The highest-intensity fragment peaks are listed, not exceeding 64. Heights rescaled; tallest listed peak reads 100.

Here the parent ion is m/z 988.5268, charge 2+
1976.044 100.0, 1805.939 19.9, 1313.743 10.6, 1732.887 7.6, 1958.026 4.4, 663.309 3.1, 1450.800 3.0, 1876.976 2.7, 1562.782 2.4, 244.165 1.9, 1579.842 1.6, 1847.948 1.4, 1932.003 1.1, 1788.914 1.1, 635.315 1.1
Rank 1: VAPEEHPVLLTEAPLNPK + a sodium ion in place of a proton (+21.982 Da) (site open)
Estimated confidence: 40%
Runners-up: none of these [60%]
Fragment annotation:
m/z 1976.04: parent
m/z 1805.94: y16
m/z 1313.74: y12
m/z 1732.89: b16
m/z 663.31: b6
m/z 1450.80: y13
m/z 1876.98: y17
m/z 244.17: y2
m/z 1579.84: y14
m/z 1788.91: y16-NH3
m/z 635.32: a6

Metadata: The origin of the sample is Mus musculus. Experimental condition: material: CD4+ effector T cells; extract: Strep-Tactin affinity purification of PD-1 complexes. For digestion, trypsin was used. Which instrument? Orbitrap Fusion Lumos. Multiply charged fragments may be listed at their singly charged m/z, since the data were charge-deconvoluted.